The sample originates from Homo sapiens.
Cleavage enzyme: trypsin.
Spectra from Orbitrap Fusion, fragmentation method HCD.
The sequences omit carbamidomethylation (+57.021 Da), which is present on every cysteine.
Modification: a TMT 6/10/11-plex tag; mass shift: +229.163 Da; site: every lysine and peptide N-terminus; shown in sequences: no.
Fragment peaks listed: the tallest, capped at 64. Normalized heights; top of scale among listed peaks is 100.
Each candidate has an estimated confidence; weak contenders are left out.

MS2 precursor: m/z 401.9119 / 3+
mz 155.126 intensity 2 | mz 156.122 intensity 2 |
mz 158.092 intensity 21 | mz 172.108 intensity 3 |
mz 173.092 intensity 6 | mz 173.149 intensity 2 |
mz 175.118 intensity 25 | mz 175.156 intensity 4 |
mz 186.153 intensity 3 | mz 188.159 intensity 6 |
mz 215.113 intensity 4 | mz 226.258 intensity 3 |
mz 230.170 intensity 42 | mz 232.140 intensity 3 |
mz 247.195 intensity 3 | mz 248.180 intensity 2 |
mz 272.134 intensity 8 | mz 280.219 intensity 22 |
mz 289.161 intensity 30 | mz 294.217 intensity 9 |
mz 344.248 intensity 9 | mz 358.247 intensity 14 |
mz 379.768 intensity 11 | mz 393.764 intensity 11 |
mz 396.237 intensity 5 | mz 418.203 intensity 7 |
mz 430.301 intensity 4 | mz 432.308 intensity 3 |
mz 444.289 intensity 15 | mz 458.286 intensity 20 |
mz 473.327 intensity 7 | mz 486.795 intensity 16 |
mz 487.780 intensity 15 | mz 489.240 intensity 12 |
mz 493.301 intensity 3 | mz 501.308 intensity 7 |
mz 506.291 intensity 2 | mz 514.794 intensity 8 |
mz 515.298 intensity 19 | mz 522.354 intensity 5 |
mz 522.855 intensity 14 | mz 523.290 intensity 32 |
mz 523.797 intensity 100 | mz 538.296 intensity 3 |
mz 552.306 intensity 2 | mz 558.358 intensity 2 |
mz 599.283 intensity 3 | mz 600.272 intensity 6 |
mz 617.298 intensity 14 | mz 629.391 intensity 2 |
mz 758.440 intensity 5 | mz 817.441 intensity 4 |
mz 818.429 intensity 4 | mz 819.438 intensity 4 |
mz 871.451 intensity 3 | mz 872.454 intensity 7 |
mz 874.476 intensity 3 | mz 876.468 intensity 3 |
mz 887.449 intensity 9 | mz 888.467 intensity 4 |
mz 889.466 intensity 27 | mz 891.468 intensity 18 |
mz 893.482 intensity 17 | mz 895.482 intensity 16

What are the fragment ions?
158.092 (y1-NH3), 175.118 (y1), 215.113 (y2-NH3), 230.170 (intact tag), 232.140 (y2), 272.134 (y3-NH3), 289.161 (y3), 294.217 (b1²⁺), 358.247 (b2²⁺), 393.764 (b3²⁺), 396.237 (p-NH3³⁺), 418.203 (y4), 458.286 (b4²⁺), 486.795 (b5²⁺), 489.240 (y5), 599.283 (y6-H2O), 600.272 (y6-NH3), 617.298 (y6)

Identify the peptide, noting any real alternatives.
1. KQAEGGR	99%

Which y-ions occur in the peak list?
y1, y2, y3, y4, y5 and y6.